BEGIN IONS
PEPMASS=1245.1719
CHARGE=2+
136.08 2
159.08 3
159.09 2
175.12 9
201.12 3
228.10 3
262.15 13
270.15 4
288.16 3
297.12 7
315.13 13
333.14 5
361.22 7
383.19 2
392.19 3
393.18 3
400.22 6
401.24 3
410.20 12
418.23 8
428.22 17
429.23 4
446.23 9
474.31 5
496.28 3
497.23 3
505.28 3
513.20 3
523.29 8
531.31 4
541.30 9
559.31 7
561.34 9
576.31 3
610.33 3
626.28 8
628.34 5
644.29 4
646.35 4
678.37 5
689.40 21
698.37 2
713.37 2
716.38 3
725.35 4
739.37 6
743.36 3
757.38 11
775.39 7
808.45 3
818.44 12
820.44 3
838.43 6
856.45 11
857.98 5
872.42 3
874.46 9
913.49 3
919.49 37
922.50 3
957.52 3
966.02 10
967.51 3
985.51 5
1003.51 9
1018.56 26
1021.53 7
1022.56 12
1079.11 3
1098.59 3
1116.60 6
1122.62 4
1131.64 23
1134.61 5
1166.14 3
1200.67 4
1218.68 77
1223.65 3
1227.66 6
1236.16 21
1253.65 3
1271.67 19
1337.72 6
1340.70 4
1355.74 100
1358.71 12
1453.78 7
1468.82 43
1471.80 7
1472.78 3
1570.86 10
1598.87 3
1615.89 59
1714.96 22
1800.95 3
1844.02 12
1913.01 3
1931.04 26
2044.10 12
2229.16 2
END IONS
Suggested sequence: GTSSILSEVFLHSLVTEQSLVSR, probability 99%
Modified residues: none
Formula: C109H181N29O37
Mass error: +4.8 ppm
Explained intensity: 84%
Bond coverage: 21 of 22
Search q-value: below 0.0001
Order taken from the database: G1-T2
Interpreted peaks: b2 159.08, y1 175.12, internal-SI 201.12, b3-18 228.10, y2 262.15, internal-SSI-18 270.15, internal-SSI 288.16, b4-18 315.13, b4 333.14, y3 361.22, internal-SSIL 401.24, a5 418.23, b5-18 428.22, b5 446.23, y4 474.31, a6 531.31, b6-18 541.30, b6 559.31, y5 561.34, b7-18 628.34, b7 646.35, y12^2 678.37, y6 689.40, b8-18 757.38, b8 775.39, y14^2 808.45, y7 818.44, b9-18 856.45, y15^2 857.98, b9 874.46, y16-18^2 913.49, y8 919.49, y16^2 922.50, y17^2 966.02, b10-18 1003.51, y9 1018.56, b10 1021.53, y18^2 1022.56, y19^2 1079.11, b11-18 1116.60, y20^2 1122.62, y10 1131.64, b11 1134.61, y21^2 1166.14, y11-18 1200.67, y11 1218.68, precursor-18^2 1236.16, b12-18 1253.65, b12 1271.67, y12-18 1337.72, b13-18 1340.70, y12 1355.74, b13 1358.71, b14-18 1453.78, y13 1468.82, b14 1471.80, b15 1570.86, y14-17 1598.87, y14 1615.89, y15 1714.96, b17 1800.95, y16 1844.02, y17-18 1913.01, y17 1931.04

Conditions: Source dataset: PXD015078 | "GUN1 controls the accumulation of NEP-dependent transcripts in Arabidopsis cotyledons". In terms of species, the sample is from Arabidopsis thaliana. Proteins were digested with trypsin. Instrument = Q Exactive.